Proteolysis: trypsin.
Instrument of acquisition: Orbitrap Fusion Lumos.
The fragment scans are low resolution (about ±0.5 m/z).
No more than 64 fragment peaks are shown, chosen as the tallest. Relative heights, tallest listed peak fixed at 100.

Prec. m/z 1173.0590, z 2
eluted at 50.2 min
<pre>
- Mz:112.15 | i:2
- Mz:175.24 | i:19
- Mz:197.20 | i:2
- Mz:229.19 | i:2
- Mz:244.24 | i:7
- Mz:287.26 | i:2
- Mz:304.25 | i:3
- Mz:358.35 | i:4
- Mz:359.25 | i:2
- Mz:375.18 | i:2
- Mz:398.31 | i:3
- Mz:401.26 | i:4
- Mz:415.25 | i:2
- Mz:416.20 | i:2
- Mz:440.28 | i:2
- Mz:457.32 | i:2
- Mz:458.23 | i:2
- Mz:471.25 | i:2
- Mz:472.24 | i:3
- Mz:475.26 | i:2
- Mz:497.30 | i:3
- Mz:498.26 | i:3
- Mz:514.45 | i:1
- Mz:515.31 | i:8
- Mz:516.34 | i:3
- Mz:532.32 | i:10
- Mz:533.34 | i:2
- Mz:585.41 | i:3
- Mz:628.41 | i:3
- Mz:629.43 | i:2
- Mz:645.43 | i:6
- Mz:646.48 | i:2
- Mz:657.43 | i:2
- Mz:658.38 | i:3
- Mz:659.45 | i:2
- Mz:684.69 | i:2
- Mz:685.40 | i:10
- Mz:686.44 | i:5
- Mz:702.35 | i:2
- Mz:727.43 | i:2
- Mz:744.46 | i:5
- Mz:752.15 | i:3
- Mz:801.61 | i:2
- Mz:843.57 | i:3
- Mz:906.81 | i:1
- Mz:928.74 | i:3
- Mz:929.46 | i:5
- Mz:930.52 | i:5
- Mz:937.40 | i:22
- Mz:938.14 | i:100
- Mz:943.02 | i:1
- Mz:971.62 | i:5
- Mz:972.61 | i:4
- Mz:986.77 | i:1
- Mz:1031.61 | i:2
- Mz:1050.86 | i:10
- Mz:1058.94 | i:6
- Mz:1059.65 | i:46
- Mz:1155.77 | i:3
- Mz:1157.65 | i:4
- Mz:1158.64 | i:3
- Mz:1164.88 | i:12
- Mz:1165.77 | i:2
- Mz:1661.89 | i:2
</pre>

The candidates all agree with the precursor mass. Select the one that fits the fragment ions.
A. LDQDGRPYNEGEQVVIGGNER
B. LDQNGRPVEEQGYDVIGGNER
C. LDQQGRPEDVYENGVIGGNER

A, namely LDQDGRPYNEGEQVVIGGNER. How many b and y ions does each candidate match? 17 for A, 13 for B and 10 for C.

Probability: 0.99
Identified fragments: 175.24 y1; 229.19 b2; 304.25 y2; 401.26 y3-NH3; 457.32 y4-H2O; 472.24 b4; 475.26 y4; 515.31 y5-NH3; 516.34 y5-NH3 isotope; 532.32 y5; 533.34 y5 isotope; 628.41 y6-NH3; 629.43 y6-NH3 isotope; 645.43 y6; 646.48 y6 isotope; 685.40 b6; 686.44 b6 isotope; 744.46 y7; 843.57 y8; 937.40 y17 2+; 971.62 y9; 972.61 y9 isotope; 1059.65 b9; 1157.65 y11; 1158.64 y11 isotope; 1164.88 parent-NH3 2+